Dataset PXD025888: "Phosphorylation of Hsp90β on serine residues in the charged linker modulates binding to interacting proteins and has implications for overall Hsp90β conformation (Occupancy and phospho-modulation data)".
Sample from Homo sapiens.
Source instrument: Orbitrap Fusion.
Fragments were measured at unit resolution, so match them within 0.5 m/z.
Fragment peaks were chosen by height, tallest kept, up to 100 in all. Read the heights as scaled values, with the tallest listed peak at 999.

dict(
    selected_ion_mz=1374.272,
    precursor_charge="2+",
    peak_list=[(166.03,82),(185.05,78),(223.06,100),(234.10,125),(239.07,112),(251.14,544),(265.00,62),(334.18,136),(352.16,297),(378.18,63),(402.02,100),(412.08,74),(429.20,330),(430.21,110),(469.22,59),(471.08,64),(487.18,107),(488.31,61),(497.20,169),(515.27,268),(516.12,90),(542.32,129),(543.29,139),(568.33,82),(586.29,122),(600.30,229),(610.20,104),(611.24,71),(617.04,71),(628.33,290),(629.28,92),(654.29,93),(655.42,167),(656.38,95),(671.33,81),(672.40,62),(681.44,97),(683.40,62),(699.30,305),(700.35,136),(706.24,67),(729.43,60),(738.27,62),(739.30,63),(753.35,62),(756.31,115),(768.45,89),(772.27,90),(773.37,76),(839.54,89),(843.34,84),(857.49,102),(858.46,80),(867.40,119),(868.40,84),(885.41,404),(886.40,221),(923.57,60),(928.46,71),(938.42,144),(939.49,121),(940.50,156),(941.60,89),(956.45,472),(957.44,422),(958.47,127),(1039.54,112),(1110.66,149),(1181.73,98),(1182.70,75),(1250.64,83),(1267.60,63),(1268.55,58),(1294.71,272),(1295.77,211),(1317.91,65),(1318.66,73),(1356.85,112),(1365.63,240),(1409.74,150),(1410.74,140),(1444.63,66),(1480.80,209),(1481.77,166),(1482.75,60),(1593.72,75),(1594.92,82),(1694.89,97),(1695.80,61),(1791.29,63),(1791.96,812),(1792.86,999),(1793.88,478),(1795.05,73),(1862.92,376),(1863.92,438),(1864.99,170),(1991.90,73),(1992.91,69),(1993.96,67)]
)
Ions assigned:
| m/z | ion |
|---|---|
| 185.05 | y1 |
| 429.20 | y3 |
| 542.32 | y4 |
| 655.42 | y5 |
| 768.45 | y6 |
| 839.54 | y7 |
| 940.50 | y8 |
| 1039.54 | y9 |
| 1110.66 | y10 |
| 1181.73 | y11 |
| 1294.71 | y12 |
| 1409.74 | y13 |
| 1480.80 | y14 |
| 1694.89 | y16 |
| 1791.96 | y17 |
| 1862.92 | y18 |
| 1317.91 | y25^2 |
| 251.14 | b2 |
| 352.16 | b3 |
| 515.27 | b4 |
| 628.33 | b5 |
| 699.30 | b6 |
| 756.31 | b7 |
| 885.41 | b8 |
| 956.45 | b9 |
| 1267.60 | b12 |
| 234.10 | b2-NH3 |
| 334.18 | b3-H2O |
| 497.20 | b4-H2O |
| 610.20 | b5-H2O |
| 681.44 | b6-H2O |
| 738.27 | b7-H2O |
| 739.30 | b7-NH3 |
| 867.40 | b8-H2O |
| 938.42 | b9-H2O |
| 1250.64 | b12-NH3 |
| 223.06 | a2 |
| 487.18 | a4 |
| 600.30 | a5 |
| 671.33 | a6 |
| 857.49 | a8 |
| 928.46 | a9 |
| 430.21 | y3 isotope |
| 516.12 | b4 isotope |
| 629.28 | b5 isotope |
| 700.35 | b6 isotope |
| 868.40 | b8-H2O isotope |
| 886.40 | b8 isotope |
| 941.60 | y8 isotope |
| 1182.70 | y11 isotope |
| 1268.55 | b12 isotope |
| 1295.77 | y12 isotope |
| 1410.74 | y13 isotope |
| 1481.77 | y14 isotope |
| 1695.80 | y16 isotope |
| 1792.86 | y17 isotope |
| 1863.92 | y18 isotope |
Sequences that fit:
#1 LHTYLAGEAPTLADLAAVTALLLPFR(+10.01) | 0.99
Modified residues: a heavy SILAC label on R26
Share of listed intensity explained: 71%
Backbone bonds with an ion: 23 of 25
Protein: Valine--tRNA ligase (VARS1, P26640)
Residues: 148-173
Precursor neutral mass: 2746.529 Da